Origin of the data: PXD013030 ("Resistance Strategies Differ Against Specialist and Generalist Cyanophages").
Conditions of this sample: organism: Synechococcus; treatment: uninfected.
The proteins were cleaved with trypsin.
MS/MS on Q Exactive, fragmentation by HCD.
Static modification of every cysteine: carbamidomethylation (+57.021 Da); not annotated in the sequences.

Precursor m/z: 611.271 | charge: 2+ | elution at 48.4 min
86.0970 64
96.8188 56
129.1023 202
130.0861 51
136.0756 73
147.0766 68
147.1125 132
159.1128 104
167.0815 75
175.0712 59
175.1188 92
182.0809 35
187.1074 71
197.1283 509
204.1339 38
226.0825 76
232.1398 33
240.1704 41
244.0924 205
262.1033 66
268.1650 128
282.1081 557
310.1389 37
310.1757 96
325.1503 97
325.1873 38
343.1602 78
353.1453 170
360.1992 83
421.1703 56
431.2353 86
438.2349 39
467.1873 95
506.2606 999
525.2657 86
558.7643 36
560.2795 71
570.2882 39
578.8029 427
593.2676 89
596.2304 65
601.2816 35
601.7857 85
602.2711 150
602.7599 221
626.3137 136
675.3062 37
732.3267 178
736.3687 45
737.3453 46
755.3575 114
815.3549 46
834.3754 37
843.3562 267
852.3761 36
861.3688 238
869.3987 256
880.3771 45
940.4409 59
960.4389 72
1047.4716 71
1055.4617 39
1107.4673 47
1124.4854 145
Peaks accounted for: 175.1188 (y1 +R), 232.1398 (y2 +G), 360.1992 (y4 +GA), 431.2353 (y5 +A), 560.2795 (y6 +E), 675.3062 (y7 +D), 732.3267 (y8 +G), 861.3688 (y9 +T[Formyl]), 960.4389 (y10 +V), 1047.4716 (y11 +S), 175.0712 (b2 +SS), 262.1033 (b3 +S), 843.3562 (y9-H2O), 244.0924 (b3-H2O), 343.1602 (b4-H2O), 147.0766 (a2), 602.2711 (precursor-H2O++), 602.7599 (precursor-NH3++)
Best match: SSSVT[Formyl]GDEAGAGR
Assignment confidence: 90%
PTMs: formylation on T5; Monoisotopic mass: 1220.5269 Da; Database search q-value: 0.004; Observed mass: 1220.527 Da